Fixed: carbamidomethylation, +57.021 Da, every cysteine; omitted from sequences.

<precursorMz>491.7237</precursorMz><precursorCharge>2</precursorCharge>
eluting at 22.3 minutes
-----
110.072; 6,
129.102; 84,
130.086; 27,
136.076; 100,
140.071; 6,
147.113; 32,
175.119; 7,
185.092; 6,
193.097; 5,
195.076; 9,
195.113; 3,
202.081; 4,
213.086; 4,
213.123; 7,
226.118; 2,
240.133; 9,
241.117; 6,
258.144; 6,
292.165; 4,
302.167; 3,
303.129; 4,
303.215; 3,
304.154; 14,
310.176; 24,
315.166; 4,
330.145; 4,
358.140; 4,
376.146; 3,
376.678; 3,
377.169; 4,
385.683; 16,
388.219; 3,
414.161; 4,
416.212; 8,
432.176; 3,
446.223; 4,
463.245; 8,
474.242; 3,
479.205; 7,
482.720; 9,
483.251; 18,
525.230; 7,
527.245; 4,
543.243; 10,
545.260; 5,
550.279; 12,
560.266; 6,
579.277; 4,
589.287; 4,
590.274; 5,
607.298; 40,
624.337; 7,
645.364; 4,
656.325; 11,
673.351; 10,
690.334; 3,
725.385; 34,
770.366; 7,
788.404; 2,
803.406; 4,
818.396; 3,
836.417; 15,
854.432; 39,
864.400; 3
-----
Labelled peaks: [(147.113, "y1 +K"), (303.215, "y2 +R"), (463.245, "y3 +C"), (550.279, "y4 +S"), (607.298, "y5 +G"), (304.154, "y5^2+"), (770.366, "y6 +Y"), (385.683, "y6^2+"), (213.086, "b2 +[Gln->pyro-Glu]-QT"), (376.146, "b3 +Y"), (129.102, "y1-18"), (130.086, "y1-17"), (446.223, "y3-17"), (589.287, "y5-18"), (590.274, "y5-17"), (376.678, "y6-18^2+"), (377.169, "y6-17^2+"), (195.076, "b2-18"), (358.140, "b3-18"), (185.092, "a2"), (482.720, "p-18^2+"), (136.076, "immonium Y")]
Rank 1: [Gln->pyro-Glu]-QTYGSCRK
Match probability: 99%
Chemical formula: C40H63N13O14S | Calculated monoisotopic mass: 981.4338 Da | Precursor error: -1.0 ppm | Explained intensity: 55% | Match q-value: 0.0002 | Organism: Mus musculus | Neutral mass: 981.433 Da
Probably mixed in: KETSNLYK (2+), giving b2 258.144, y2 310.176, b5 560.266, y5 624.337, b6 673.351, y6 725.385, b7 836.417, y7 854.432

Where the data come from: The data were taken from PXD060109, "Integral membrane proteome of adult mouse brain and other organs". The sample is from Mus musculus. The sample: genotype: wild type; material: kidney; extract: integral membrane fraction (carbonate-extracted); time: adult. Protease for the digest: trypsin.